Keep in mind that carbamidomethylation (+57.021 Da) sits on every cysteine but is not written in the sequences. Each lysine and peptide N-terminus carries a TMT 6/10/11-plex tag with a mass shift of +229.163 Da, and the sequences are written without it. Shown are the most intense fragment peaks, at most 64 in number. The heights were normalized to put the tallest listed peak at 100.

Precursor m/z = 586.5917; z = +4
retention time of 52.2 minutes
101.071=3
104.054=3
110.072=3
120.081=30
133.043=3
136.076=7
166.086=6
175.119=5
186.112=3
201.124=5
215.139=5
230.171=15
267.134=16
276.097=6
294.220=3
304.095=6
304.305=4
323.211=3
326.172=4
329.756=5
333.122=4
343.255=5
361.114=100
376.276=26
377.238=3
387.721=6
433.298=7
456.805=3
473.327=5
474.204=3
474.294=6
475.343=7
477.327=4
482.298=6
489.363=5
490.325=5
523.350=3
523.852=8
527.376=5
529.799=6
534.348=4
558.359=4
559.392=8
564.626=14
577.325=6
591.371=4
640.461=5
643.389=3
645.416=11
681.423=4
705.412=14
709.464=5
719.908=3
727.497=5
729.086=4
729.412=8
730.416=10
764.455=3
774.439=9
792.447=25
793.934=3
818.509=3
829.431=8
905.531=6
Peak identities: no ion series assigned
Best candidate: not identified
Observed mass: 2342.338 Da

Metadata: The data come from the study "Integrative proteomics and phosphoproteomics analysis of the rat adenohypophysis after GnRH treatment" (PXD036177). Organism(s): Rattus norvegicus. The sample: material: adenohypophysis; multiplexed conditions: negative control and GnRH (gonadorelin) treated. Proteolytic enzyme: trypsin. MS instrument: Q Exactive HF | fragmentation: HCD.